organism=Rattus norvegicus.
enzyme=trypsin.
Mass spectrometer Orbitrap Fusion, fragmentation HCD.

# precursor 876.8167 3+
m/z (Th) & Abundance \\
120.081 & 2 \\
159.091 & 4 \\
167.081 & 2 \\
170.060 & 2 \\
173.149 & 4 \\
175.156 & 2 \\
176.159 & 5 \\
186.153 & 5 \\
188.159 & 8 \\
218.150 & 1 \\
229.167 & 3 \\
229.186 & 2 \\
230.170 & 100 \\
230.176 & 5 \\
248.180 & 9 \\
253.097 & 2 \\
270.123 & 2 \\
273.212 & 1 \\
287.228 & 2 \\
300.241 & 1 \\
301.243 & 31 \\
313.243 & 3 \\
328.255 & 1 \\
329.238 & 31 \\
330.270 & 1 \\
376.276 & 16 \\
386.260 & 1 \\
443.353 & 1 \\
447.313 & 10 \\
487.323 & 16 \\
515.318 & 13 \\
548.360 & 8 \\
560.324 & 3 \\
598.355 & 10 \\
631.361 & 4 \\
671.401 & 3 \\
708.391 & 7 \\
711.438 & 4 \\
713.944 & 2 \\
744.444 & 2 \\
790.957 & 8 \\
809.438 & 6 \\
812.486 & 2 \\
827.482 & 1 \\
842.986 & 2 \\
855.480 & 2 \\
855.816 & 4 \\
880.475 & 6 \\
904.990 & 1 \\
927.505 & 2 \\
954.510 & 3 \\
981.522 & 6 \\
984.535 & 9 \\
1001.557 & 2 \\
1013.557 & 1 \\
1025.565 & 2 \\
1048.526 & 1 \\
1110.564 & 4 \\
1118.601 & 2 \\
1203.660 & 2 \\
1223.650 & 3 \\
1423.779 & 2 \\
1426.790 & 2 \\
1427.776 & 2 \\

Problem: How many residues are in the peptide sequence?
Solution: The peptide is 17 residues long.

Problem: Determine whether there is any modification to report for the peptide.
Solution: Yes, it carries a TMT 6/10/11-plex tag on the N-terminus, oxidation on M3, a TMT 6/10/11-plex tag on K8, carbamidomethylation on C14 and a TMT 6/10/11-plex tag on K17.

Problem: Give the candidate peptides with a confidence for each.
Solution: (tmt)-VWM(ox)LTGDK(tmt)LETATC(cam)TAK(tmt), confident, 99%

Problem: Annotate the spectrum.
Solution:
230.170  tag ion
329.238  b1
301.243  a1
376.276  y1
487.323  a2
515.318  b2
598.355  b3-CH4SO
447.313  y2
984.535  b7-CH4SO
548.360  y3
790.957  y10^2+
708.391  y4
809.438  y5
880.475  y6
981.522  y7
159.091  imm. W
1110.564  y8
711.438  b4-CH4SO
855.816  precursor-CH4SO^3+ 13C
631.361  internal-TGDK(tmt)
1223.650  y9
812.486  b5-CH4SO
927.505  y13^2+
855.480  precursor-CH4SO^3+
1048.526  b7